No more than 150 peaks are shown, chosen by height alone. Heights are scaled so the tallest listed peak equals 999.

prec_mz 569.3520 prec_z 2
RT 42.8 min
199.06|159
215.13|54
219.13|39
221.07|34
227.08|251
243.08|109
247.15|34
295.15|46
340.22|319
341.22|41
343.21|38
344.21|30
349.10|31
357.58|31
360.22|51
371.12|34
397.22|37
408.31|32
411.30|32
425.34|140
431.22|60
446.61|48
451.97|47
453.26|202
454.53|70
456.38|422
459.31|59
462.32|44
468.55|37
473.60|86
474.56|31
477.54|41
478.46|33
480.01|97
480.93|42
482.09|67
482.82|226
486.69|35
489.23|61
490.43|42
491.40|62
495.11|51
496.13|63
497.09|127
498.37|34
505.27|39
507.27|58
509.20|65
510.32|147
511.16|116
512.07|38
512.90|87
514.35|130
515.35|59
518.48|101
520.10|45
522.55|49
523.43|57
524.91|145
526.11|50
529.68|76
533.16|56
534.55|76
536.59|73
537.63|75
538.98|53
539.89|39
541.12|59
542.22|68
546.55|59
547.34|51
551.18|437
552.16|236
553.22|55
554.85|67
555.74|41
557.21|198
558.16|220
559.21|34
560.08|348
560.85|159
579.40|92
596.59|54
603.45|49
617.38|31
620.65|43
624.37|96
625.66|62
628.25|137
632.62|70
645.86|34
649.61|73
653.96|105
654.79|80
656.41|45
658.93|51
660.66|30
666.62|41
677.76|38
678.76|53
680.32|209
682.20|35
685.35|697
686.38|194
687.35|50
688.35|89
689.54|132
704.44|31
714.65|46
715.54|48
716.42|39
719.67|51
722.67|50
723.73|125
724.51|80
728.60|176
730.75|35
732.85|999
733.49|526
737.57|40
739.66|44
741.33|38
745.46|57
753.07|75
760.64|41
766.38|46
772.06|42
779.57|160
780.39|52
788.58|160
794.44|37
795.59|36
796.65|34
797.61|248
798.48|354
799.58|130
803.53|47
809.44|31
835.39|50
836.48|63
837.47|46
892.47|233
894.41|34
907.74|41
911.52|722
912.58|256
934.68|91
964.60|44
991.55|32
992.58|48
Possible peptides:
* IILIGNPNVGK, secure
Calculated mass: 1136.6917 Da
Mass error: -2.0 ppm
Share of listed intensity explained: 33%
Bond coverage: 9 of 10
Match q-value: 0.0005
Neutral mass: 1136.689 Da
Fragment matches: {"514.35": "y5", "628.25": "y6", "685.35": "y7", "798.48": "y8", "911.52": "y9", "456.38": "y9^2", "512.90": "y10^2", "227.08": "b2", "340.22": "b3", "453.26": "b4", "510.32": "b5", "624.37": "b6", "835.39": "b8", "934.68": "b9", "991.55": "b10", "704.44": "b7-17", "199.06": "a2", "425.34": "a4", "560.08": "precursor-18^2", "515.35": "y5 isotope", "686.38": "y7 isotope", "799.58": "y8 isotope", "912.58": "y9 isotope"}

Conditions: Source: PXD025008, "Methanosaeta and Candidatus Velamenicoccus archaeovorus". The digestion used trypsin. Setup: LTQ Orbitrap Velos, CID. Fragments were measured at unit resolution, so match them within 0.5 m/z.